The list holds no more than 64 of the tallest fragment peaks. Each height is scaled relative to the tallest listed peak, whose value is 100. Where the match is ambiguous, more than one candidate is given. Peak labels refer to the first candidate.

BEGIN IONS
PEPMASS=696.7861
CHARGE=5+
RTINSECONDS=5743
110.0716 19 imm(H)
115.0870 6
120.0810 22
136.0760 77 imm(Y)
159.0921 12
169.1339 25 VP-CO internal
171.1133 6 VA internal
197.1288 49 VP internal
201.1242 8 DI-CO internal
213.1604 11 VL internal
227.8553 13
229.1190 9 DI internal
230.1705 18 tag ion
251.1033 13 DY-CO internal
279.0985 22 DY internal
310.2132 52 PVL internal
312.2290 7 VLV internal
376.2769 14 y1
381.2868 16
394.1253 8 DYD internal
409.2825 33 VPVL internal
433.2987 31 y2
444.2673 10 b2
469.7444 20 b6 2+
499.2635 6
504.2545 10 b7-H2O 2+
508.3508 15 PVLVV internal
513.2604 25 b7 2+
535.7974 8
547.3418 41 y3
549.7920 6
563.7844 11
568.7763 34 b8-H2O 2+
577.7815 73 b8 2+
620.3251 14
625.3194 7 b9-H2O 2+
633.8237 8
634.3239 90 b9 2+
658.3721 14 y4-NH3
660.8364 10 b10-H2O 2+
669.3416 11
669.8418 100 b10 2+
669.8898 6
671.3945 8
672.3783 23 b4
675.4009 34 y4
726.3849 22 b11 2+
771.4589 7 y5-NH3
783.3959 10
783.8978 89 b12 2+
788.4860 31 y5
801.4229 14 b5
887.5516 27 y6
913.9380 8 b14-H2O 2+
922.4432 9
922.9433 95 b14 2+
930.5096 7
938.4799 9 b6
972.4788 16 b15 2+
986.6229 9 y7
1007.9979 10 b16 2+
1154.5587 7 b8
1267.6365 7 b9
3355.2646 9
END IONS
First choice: (tmt)-VDIDEHSELALDYDVAAVPVLVVLQNGK(tmt)
Match confidence: 99%
Mods: a TMT 6/10/11-plex tag on the N-terminus and a TMT 6/10/11-plex tag on K28 | Molecular formula: C151[13C]8H257N35[15N]2O49 | Calculated monoisotopic mass: 3478.8965 Da | Protein: GEO01508p1 (Dmel\CG8993, Q9W022) | Residues: 89-116 | Observed mass: 3478.894 Da

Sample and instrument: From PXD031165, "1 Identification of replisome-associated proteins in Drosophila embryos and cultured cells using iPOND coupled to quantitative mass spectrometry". The sample was sourced from Drosophila melanogaster. Experimental condition: extract: iPOND streptavidin pull-down of EdU-labelled nascent chromatin; multiplexed conditions: EdU pulse and thymidine chase replicates. The peptides result from digestion with trypsin. Fragmented using HCD.